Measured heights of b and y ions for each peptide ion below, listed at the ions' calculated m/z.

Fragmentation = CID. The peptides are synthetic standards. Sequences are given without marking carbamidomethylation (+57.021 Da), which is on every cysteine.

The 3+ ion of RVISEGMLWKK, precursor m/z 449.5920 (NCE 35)
peak_mz=1072.56; I=5; ann=b9
peak_mz=886.48; I=7; ann=b8
peak_mz=773.40; I=25; ann=b7
peak_mz=762.43; I=12; ann=y6
peak_mz=705.41; I=5; ann=y5
peak_mz=642.36; I=37; ann=b6
peak_mz=600.83; I=6; ann=b10(2+)
peak_mz=595.83; I=2; ann=y10(2+)
peak_mz=585.34; I=32; ann=b5
peak_mz=574.37; I=41; ann=y4
peak_mz=546.30; I=2; ann=y9(2+)
peak_mz=536.78; I=9; ann=b9(2+)
peak_mz=489.76; I=4; ann=y8(2+)
peak_mz=461.29; I=32; ann=y3
peak_mz=456.29; I=7; ann=b4
peak_mz=443.74; I=100; ann=b8(2+)
peak_mz=387.20; I=3; ann=b7(2+)
peak_mz=381.72; I=65; ann=y6(2+)
peak_mz=369.26; I=16; ann=b3
peak_mz=353.21; I=10; ann=y5(2+)
peak_mz=321.68; I=3; ann=b6(2+)
peak_mz=287.69; I=16; ann=y4(2+)
peak_mz=275.21; I=11; ann=y2
peak_mz=256.18; I=2; ann=b2
peak_mz=231.15; I=1; ann=y3(2+)
peak_mz=185.13; I=2; ann=b3(2+)
peak_mz=147.11; I=6; ann=y1
peak_mz=128.59; I=4; ann=b2(2+)

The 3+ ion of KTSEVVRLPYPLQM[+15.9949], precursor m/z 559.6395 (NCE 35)
peak_mz=774.91; I=1; ann=y13(2+)
peak_mz=764.36; I=5; ann=y6
peak_mz=756.43; I=100; ann=b13(2+)
peak_mz=692.40; I=51; ann=b12(2+)
peak_mz=635.86; I=7; ann=b11(2+)
peak_mz=587.33; I=74; ann=b10(2+)
peak_mz=545.29; I=1; ann=b5
peak_mz=517.28; I=1; ann=y8(2+)
peak_mz=505.80; I=5; ann=b9(2+)
peak_mz=504.25; I=35; ann=y4
peak_mz=457.28; I=6; ann=b8(2+)
peak_mz=407.20; I=1; ann=y3
peak_mz=400.73; I=2; ann=b7(2+)
peak_mz=294.11; I=8; ann=y2
peak_mz=166.05; I=7; ann=y1

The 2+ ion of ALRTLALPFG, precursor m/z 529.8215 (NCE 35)
peak_mz=739.48; I=100; ann=b7
peak_mz=718.41; I=1; ann=y7
peak_mz=626.40; I=10; ann=b6
peak_mz=555.36; I=3; ann=b5
peak_mz=504.28; I=2; ann=y5
peak_mz=492.31; I=30; ann=b9(2+)
peak_mz=433.24; I=10; ann=y4
peak_mz=418.77; I=19; ann=b8(2+)
peak_mz=341.23; I=1; ann=b3
peak_mz=320.16; I=76; ann=y3
peak_mz=223.11; I=2; ann=y2

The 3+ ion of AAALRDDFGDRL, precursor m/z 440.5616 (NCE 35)
peak_mz=713.36; I=1; ann=b7
peak_mz=624.82; I=7; ann=y11(2+)
peak_mz=607.32; I=2; ann=y5
peak_mz=589.30; I=100; ann=y10(2+)
peak_mz=553.78; I=13; ann=y9(2+)
peak_mz=497.24; I=7; ann=y8(2+)
peak_mz=460.25; I=12; ann=y4
peak_mz=430.72; I=7; ann=b8(2+)
peak_mz=419.19; I=5; ann=y7(2+)
peak_mz=403.23; I=2; ann=y3
peak_mz=361.68; I=1; ann=y6(2+)
peak_mz=357.18; I=3; ann=b7(2+)
peak_mz=327.20; I=2; ann=b4
peak_mz=304.16; I=2; ann=y5(2+)
peak_mz=214.12; I=2; ann=b3
peak_mz=143.08; I=6; ann=b2